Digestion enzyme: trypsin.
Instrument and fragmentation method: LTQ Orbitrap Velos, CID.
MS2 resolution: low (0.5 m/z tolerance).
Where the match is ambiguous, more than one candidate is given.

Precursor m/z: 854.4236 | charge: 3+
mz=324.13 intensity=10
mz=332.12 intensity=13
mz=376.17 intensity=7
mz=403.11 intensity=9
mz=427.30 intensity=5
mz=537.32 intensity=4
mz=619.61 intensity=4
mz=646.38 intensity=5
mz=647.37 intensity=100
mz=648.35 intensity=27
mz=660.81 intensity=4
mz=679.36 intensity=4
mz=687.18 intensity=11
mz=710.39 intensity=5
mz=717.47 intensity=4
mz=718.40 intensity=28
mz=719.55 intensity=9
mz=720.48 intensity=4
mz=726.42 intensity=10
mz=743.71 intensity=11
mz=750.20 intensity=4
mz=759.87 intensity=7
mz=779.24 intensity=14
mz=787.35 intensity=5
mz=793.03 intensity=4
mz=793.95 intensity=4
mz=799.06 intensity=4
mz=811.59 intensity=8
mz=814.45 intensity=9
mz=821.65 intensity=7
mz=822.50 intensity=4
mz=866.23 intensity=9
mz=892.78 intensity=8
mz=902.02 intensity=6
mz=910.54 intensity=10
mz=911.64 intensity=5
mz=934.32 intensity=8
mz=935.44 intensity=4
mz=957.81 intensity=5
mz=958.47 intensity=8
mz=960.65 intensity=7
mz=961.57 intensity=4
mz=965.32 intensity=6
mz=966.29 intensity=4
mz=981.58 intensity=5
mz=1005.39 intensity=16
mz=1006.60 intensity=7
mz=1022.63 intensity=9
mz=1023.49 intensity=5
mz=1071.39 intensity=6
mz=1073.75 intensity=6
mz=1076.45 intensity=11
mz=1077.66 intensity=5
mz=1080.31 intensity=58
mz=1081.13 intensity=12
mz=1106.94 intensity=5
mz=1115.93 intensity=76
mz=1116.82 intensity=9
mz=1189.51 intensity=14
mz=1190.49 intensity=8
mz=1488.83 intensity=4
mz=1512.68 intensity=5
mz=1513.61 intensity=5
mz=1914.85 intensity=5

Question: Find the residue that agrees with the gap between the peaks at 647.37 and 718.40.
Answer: The two peaks differ by 71.03; this matches alanine (A), residue mass 71.04.

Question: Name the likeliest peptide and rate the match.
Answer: [+42.0106]-AAFADDDDAAAIDAILNQAPSSK[+229.1629]
Confidence: 0.99

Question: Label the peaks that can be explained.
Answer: 647.37 y4 | 1115.93 y20++ | 1080.31 y19++ | 718.40 y5 | 648.35 y4 13C | 1005.39 b10 | 779.24 y13++ | 1189.51 b12 | 332.12 b3 | 687.18 y11++ | 743.71 y12++ | 1076.45 b11 | 324.13 y4++ | 1022.63 y18++ | 719.55 y5 13C | 403.11 b4 | 814.45 y14++ | 934.32 b9 | 1190.49 b12 13C | 376.17 y1 | 960.65 y7 | 1914.85 b19 | 935.44 b9 13C | 679.36 b14-H2O++ | 961.57 y7 13C | 537.32 y8++

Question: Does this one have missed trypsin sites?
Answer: No, none.